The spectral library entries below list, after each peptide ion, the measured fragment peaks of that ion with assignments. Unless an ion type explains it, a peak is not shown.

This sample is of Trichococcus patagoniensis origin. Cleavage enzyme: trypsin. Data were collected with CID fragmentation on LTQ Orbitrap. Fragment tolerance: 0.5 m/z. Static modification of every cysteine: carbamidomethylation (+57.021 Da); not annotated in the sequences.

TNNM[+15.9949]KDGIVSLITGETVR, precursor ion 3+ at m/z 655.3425
495.4;10 (b9^2)
504.2;9 (y4)
538.6;21 (b10^2)
543.2;8 (y5-H2O)
561.2;66 (y5)
594.8;12 (y11^2)
595.6;18 (b11^2)
622.8;11 (y12^2)
662.2;17 (y6)
663.3;6 (y6+i)
702.4;100 (b13^2)
775.5;28 (y7)
845.7;11 (b16^2)
895.6;11 (b17^2)
975.6;14 (y9)
989.3;7 (b9)
Reliability: very strong

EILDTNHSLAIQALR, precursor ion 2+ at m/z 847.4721
487.2;5 (y4)
600.4;6 (y5)
612.2;10 (y11^2)
669.7;10 (y12^2)
671.5;3 (y6)
726.5;22 (y13^2)
783.0;7 (y14^2)
784.5;6 (y7)
805.2;3 (b7-H2O)
823.3;8 (b7)
838.4;100 (prec-H2O^2)
871.4;11 (y8)
892.4;3 (b8-H2O)
910.4;3 (b8)
1008.3;10 (y9)
1023.2;3 (b9)
1077.5;3 (b10-NH3)
1094.3;3 (b10)
1095.2;3 (b10+i)
1122.6;7 (y10)
1123.6;2 (y10+i)
1189.5;5 (b11-H2O)
1207.2;10 (b11)
1208.1;2 (b11+i)
1223.5;5 (y11)
1224.5;4 (y11+i)
1317.5;5 (b12-H2O)
1338.4;5 (y12)
1339.6;2 (y12+i)
1406.6;2 (b13)
1519.5;4 (b14)
1520.6;2 (b14+i)
Reliability: very strong

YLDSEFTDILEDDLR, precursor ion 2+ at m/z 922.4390
403.2;11 (y3)
647.4;100 (y5)
1089.6;29 (y9)
1236.6;86 (y10)
1308.7;24 (b11-H2O)
1326.5;38 (b11)
1365.7;25 (y11)
1567.7;53 (y13)
1669.7;53 (b14)
Reliability: very strong